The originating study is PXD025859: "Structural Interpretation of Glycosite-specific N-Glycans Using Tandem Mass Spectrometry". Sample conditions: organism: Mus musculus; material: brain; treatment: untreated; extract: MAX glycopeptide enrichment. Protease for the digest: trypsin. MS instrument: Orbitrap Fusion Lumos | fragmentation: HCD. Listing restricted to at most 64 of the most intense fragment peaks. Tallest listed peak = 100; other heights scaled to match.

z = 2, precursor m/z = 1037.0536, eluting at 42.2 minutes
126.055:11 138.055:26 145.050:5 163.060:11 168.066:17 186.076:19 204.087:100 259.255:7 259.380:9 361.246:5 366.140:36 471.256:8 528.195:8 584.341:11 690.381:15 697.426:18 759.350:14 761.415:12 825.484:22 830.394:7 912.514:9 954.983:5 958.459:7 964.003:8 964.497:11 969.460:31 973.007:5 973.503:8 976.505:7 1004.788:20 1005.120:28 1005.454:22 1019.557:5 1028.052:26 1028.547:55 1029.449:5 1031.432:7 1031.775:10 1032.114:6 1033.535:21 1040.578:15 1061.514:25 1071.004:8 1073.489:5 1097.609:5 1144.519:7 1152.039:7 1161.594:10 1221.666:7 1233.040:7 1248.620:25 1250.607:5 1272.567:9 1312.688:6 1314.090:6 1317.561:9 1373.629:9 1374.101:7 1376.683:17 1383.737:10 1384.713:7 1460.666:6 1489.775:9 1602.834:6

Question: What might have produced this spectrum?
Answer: KAAAELLQSQGSQAGGSQTLK
ID confidence: 99%

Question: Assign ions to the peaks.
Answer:
| m/z | ion |
|---|---|
| 361.246 | y3 +TLK |
| 690.381 | y7 |
| 761.415 | y8 +A |
| 976.505 | y10 +SQ |
| 1033.535 | y11 +G |
| 1161.594 | y12 +Q |
| 1248.620 | y13 +S |
| 1376.683 | y14 +Q |
| 1489.775 | y15 +L |
| 1602.834 | y16 +L |
| 973.007 | y20^2+ |
| 471.256 | b5 |
| 584.341 | b6 +L |
| 697.426 | b7 +L |
| 825.484 | b8 +Q |
| 912.514 | b9 +S |
| 1040.578 | b10 +Q |
| 1097.609 | b11 +G |
| 1312.688 | b13 +SQ |
| 1383.737 | b14 +A |
| 964.003 | b20^2+ |
| 964.497 | y20-17^2+ |
| 954.983 | b20-18^2+ |
| 1028.052 | precursor-18^2+ |
| 1028.547 | precursor-17^2+ |
| 973.503 | y20^2+ isotope |

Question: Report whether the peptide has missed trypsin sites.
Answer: After K1; 1 in total.